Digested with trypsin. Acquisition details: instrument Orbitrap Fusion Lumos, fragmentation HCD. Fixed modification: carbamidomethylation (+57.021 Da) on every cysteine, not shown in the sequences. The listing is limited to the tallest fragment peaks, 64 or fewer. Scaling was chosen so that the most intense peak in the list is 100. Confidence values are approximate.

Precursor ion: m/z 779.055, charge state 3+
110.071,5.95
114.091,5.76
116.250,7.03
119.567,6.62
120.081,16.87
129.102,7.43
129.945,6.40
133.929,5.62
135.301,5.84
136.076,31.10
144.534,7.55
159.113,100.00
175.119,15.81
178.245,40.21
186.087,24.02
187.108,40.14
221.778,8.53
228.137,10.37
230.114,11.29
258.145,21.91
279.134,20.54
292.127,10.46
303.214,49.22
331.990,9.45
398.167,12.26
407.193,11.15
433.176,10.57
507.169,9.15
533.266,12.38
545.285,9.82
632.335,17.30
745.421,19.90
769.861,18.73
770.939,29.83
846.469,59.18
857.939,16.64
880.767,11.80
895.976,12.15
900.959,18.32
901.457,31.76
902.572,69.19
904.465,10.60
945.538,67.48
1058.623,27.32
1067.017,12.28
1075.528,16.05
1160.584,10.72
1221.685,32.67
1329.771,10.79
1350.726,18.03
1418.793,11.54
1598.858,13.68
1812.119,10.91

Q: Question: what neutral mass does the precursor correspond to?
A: The value is 2334.143 Da, the product of (m/z − 1.00728) and 3.

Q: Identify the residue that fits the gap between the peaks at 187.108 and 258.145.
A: Measured gap 71.037 versus residue mass 71.037: a match to alanine (A).

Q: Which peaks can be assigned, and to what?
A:
imm. F: 120.081
imm. Y: 136.076
a2+: 159.113
y1+: 175.119
int AN: 186.087
b2+: 187.108
b3+: 258.145
y2+: 303.214
y4+: 533.266
y5+: 632.335
y6+: 745.421
y7+: 846.469
y15++: 900.959
y15++ iso1: 901.457
y8+: 945.538
y9+: 1058.623
y10+: 1221.685
y11+: 1350.726

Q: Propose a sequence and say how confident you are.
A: SVANYSDTFEYLVTLVN[Deamidated]DKR (fairly confident, 95%)

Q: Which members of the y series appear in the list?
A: y1, y2, y4, y5, y6, y7, y8, y9, y10, y11 and y15.

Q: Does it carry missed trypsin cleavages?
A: It contains 1, located after K19.

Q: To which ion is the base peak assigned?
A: Peak m/z 159.113 -> a2+: the first 2 residues (SV), charge 1+, minus CO.